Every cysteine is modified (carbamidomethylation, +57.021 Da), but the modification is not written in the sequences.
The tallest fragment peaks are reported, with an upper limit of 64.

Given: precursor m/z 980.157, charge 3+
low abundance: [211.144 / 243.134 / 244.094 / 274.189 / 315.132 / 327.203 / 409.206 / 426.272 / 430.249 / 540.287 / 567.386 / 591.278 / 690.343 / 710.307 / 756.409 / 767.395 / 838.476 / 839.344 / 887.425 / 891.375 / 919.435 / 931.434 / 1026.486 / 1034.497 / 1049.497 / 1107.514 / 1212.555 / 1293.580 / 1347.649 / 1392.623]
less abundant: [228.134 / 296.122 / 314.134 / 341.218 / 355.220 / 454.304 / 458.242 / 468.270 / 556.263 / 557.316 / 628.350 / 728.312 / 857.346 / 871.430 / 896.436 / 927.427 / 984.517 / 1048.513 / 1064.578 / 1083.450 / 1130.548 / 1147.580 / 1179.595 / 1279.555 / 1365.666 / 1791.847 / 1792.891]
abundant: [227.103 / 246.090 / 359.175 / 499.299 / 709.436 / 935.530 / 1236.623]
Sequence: MNIVVAQDLYPESLEGDEPEPLPQVR 0.99
Calculated mass: 2937.4430 Da | Share of listed intensity explained: 79% | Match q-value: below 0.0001 | Source protein: ADP compounds hydrolase NudE (nudE, P45799) | Protein positions: 124-149 | Taxon: Escherichia coli | Precursor neutral mass: 2937.449 Da
Explained peaks:
274.189 → y2 +VR
499.299 → y4 +PQ
709.436 → y6 +PL
355.220 → y6^2+
838.476 → y7 +E
935.530 → y8 +P
468.270 → y8^2+
1064.578 → y9 +E
1179.595 → y10 +D
1236.623 → y11 +G
1365.666 → y12 +E
896.436 → y16^2+
246.090 → b2 +MN
359.175 → b3 +I
458.242 → b4 +V
557.316 → b5 +V
628.350 → b6 +A
756.409 → b7 +Q
871.430 → b8 +D
984.517 → b9 +L
1147.580 → b10 +Y
1347.649 → y12-H2O
887.425 → y16-H2O^2+
540.287 → b5-NH3
1130.548 → b10-NH3
430.249 → a4
211.144 → internal-PL
227.103 → internal-PE
228.134 → internal-NI
243.134 → internal-LE
244.094 → internal-QD
296.122 → internal-PES-H2O
314.134 → internal-PES
315.132 → internal-AQD
327.203 → internal-NIV
426.272 → internal-NIVV
556.263 → internal-PESLE

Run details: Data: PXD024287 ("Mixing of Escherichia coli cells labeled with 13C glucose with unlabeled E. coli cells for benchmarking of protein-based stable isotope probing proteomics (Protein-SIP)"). The sample was sourced from Escherichia coli. Conditions of this sample: strain: K-12; material: cell pellet; medium: M9 minimal medium with glucose. The digest was prepared with trypsin. Instrument = Q Exactive Plus; fragmentation = HCD.